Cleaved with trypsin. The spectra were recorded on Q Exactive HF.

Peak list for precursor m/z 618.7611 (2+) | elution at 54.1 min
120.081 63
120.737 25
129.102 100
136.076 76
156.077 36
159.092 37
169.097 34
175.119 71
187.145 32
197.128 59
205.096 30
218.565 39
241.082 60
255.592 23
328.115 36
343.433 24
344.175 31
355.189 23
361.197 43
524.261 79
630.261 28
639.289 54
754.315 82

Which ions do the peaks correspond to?
175.12: y1 +R, 361.20: y2 +W, 524.26: y3 +Y, 639.29: y4 +D, 754.32: y5 +D, 241.08: b2 +(pyro)-QE, 344.18: y2-NH3, 136.08: imm(Y), 159.09: imm(W)

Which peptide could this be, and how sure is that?
(pyro)-QEEIDDYWR
Probability: 0.99

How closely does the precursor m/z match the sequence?
The m/z calculates to 618.7620, so the error is -1.5 ppm.

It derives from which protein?
adenosine deaminase (CNMCM8927_009589, A0AAN5YJY0, Aspergillus lentulus), residues 76 to 84; it is shared, with other genes numbering 1.

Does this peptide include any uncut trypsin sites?
Zero missed sites.

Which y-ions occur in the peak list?
y1, y2, y3, y4 and y5.